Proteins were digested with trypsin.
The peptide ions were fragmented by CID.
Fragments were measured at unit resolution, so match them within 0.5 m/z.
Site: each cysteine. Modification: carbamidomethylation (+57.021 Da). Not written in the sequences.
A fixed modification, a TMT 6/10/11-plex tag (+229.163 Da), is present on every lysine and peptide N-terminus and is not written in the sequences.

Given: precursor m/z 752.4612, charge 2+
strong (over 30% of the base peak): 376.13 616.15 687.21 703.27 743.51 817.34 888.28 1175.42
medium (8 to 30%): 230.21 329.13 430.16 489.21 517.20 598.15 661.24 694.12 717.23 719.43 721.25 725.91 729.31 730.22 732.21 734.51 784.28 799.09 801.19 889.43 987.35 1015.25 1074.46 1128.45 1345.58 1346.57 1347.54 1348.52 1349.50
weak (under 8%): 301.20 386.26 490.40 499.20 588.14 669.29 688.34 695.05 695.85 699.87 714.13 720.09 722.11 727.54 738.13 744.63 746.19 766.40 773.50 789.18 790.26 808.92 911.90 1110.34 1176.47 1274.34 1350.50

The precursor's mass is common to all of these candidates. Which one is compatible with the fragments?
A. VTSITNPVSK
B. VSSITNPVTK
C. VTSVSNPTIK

Answer: C, VTSVSNPTIK. Matches (b and y ions) = 10 for A, 8 for B and 17 for C.

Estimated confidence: 0.99
Annotation:
y1 376.13
y4 687.21
y5 801.19
y6 888.28
y7 987.35
y8 1074.46
y9 1175.42
b1 329.13
b2 430.16
b3 517.20
b4 616.15
b5 703.27
b6 817.34
b8 1015.25
b9 1128.45
y4-H2O 669.29
y5-NH3 784.28
b3-H2O 499.20
b4-H2O 598.15
b9-H2O 1110.34
a1 301.20
y2 or a3 489.21
precursor-H2O 2+ 743.51
y4 isotope 688.34
y6 isotope 889.43
y9 isotope 1176.47